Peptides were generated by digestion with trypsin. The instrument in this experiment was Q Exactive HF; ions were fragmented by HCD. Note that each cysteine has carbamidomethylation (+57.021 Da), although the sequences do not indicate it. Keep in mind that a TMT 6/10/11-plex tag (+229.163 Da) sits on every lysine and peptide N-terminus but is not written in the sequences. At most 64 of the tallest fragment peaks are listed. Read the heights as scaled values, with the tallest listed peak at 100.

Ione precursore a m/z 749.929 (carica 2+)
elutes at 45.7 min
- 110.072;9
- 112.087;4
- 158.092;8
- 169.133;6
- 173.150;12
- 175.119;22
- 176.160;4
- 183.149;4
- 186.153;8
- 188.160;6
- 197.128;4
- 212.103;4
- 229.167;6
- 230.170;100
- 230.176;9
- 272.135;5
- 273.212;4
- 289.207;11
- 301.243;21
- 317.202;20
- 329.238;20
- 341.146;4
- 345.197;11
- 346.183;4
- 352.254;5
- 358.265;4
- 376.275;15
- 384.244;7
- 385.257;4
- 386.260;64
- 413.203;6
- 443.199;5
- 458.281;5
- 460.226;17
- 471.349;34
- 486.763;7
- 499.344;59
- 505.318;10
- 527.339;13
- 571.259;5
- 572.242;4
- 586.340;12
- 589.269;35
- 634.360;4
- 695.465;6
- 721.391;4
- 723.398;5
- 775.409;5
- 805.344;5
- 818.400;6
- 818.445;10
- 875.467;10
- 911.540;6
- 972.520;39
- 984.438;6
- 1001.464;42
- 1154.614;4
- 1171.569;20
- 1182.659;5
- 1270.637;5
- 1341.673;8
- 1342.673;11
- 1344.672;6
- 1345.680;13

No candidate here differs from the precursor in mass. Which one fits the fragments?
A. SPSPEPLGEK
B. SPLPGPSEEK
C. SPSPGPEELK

B fits best. For the b and y ions, the match counts are 4 for A, 11 for B and 3 for C.

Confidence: 0.99
Peaks accounted for: 230.170: tag ion; 289.207: a1; 317.202: b1; 358.265: y1-18; 376.275: y1; 386.260: a2; 486.763: y7^2+; 499.344: a3; 505.318: y2; 527.339: b3; 634.360: y3; 721.391: y4; 818.445: y5; 875.467: y6; 972.520: y7; 1182.659: y9